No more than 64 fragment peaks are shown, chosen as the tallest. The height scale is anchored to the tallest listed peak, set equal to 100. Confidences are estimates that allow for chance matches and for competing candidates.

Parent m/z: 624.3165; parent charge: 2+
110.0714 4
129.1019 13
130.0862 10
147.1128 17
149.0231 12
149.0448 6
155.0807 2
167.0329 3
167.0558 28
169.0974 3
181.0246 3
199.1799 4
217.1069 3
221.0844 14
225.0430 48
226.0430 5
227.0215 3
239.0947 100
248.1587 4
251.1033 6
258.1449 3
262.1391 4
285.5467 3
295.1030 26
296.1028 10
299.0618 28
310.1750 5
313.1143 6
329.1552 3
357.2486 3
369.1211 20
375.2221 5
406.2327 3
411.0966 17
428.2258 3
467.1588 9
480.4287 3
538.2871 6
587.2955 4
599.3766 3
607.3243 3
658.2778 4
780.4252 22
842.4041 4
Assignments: y1 = 147.1128, y2 = 248.1587, y4 = 406.2327, y10++ = 538.2871, b2 = 329.1552, b3 = 428.2258, b5 = 658.2778, b7 = 842.4041, y1-H2O = 129.1019, y1-NH3 = 130.0862
Shortlist: {"(cam)-DRVDDALSATK": "long shot", "D(cam)RVDDALSATK": "long shot"}
Neutral mass: 1246.618 Da

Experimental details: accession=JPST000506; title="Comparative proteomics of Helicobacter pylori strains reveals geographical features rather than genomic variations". Experimental condition: organism: Helicobacter pylori. For digestion, trypsin was used.